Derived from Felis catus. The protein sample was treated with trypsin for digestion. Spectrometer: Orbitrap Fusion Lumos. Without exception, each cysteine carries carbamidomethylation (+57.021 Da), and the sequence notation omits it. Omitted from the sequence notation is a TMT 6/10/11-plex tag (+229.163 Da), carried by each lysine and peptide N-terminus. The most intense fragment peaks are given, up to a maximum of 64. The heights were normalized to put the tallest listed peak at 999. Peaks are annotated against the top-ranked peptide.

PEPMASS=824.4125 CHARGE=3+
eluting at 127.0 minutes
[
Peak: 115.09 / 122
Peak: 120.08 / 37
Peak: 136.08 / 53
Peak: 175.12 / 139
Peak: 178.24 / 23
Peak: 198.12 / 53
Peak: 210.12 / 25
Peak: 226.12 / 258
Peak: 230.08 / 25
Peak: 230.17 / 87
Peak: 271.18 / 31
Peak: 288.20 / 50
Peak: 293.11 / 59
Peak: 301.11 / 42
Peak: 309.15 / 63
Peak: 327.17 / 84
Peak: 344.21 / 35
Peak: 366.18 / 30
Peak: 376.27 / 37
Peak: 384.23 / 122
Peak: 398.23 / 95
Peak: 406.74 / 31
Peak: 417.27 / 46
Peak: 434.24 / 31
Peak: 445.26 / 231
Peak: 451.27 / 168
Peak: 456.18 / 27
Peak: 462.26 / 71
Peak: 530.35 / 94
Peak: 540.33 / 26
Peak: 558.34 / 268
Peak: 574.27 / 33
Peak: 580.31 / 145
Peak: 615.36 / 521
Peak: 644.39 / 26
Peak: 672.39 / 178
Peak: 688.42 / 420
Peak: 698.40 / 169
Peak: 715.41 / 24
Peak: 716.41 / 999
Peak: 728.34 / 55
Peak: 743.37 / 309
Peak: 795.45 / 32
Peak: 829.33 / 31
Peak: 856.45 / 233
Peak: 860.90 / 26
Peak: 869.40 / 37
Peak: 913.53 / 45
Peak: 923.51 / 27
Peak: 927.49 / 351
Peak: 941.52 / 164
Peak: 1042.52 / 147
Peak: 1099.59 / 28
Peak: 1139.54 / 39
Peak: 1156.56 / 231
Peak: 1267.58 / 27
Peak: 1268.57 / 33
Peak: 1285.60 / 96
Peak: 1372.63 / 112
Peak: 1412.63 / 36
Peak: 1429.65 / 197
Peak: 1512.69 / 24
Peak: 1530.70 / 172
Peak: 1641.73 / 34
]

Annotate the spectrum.
y1 +R (175.12), y2 +L (288.20), y3 +Y (451.27), y4 +E (580.31), y5 +Y (743.37), y6 +L (856.45), y7 +A (927.49), y8 +D (1042.52), y9 +N (1156.56), y10 +E (1285.60), y11 +S (1372.63), y12 +G (1429.65), y13 +T (1530.70), b2 +GG (344.21), b3 +T (445.26), b4 +L (558.34), b5 +G (615.36), b6 +T (716.41), b8 +PQ (941.52), b10 +TG (1099.59), y2-17 (271.18), y3-17 (434.24), y9-17 (1139.54), y10-18 (1267.58), y10-17 (1268.57), y12-17 (1412.63), y13-18 (1512.69), y14-17 (1641.73), y15-18^2 (869.40), b4-18 (540.33), b6-18 (698.40), b7-18 (795.45), b8-18 (923.51), a3 (417.27), a4 (530.35), a6 (688.42), a8 (913.53), int PQ-28 (198.12), int PQ (226.12), int ND (230.08), int YE (293.11), int NDA (301.11), int TPQ-18 (309.15), int TPQ (327.17), int YEY (456.18), Y immonium (136.08), cleaved tag (230.17)

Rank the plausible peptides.
GGTLGTPQTGSENDALYEYLR
ID confidence: 99%

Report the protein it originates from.
C-type lectin domain family 3 member B (CLEC3B, A0ABI8ARZ4), residues 139 to 159.

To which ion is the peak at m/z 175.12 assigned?
Assignment for m/z 175.12: y1, i.e. the last residue (R), charge 1+.